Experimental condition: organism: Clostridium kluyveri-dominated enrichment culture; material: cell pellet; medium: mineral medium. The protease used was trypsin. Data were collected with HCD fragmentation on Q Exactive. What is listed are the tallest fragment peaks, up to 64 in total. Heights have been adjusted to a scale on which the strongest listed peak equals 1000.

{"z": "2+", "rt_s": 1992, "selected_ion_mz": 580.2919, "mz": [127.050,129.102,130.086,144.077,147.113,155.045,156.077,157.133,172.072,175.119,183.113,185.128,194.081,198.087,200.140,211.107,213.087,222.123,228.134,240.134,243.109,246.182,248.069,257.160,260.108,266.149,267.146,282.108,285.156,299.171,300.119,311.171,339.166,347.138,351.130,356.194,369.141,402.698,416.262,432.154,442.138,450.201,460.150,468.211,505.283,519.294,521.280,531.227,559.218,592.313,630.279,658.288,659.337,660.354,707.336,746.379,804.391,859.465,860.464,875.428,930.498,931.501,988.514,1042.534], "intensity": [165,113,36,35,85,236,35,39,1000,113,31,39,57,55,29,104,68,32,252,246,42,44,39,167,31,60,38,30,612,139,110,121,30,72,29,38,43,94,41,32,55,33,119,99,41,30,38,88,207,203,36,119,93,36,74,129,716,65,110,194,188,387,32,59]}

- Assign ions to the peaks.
  147.113 is y1 +K; 246.182 is y2 +V; 505.283 is y4 +C(cam)V; 592.313 is y5 +S; 707.336 is y6 +D; 804.391 is y7 +P; 402.698 is y7++; 875.428 is y8 +A; 988.514 is y9 +L; 172.072 is b2 +GN; 285.156 is b3 +L; 356.194 is b4 +A; 129.102 is y1-H2O; 130.086 is y1-NH3; 155.045 is b2-NH3; 267.146 is b3-H2O; 339.166 is b4-NH3; 144.077 is a2; 257.160 is a3; 157.133 is int(LA-CO); 185.128 is int(LA); 213.087 is int(PD); 248.069 is int(SC(cam)); 260.108 is int(C(cam)V); 282.108 is int(PDS-H2O); 300.119 is int(PDS); 347.138 is int(SC(cam)V); 460.150 is int(PDSC(cam)); 559.218 is int(PDSC(cam)V); 658.288 is int(PDSC(cam)VV)

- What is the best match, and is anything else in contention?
  GNLAPDSC(cam)VVK, probability 99%
Probable second peptide in the scan: VQALSNEQLR (2+), giving 175.119 is y1; 228.134 is b2; 299.171 is b3; 416.262 is y3; 746.379 is y6; 859.465 is y7; 930.498 is y8